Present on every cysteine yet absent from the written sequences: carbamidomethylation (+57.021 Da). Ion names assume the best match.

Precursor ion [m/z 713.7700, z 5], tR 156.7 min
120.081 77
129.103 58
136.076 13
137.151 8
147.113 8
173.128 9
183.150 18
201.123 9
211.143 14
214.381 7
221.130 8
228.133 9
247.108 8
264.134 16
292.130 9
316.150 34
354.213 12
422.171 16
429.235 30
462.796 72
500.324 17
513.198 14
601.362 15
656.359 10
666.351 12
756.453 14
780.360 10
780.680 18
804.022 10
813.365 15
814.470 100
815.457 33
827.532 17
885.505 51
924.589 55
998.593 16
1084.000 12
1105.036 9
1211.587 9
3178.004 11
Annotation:
  120.081 imm(F)
  462.796 y8^2
  129.103 y1-18
  924.589 y8
  827.532 y7
  500.324 y4
  422.171 b3-17
  264.134 a2
  601.362 y5
  513.198 int. PQDGD
  136.076 imm(Y)
  1084.000 b17-18^2
  354.213 int. KPQ
  292.130 b2
  147.113 y1
Sequence: QYFVQWCADRNFTKPQDGDVIAPLITPQKK at M+1 - 0.60; or other - 0.40

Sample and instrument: The sample was prepared from Homo sapiens. Recorded for this sample: material: peripheral blood mononuclear cells; treatment: inflammatory stimulation plus dexamethasone; extract: cytoplasmic proteins. Enzyme used for proteolysis: trypsin. Fragmentation: HCD.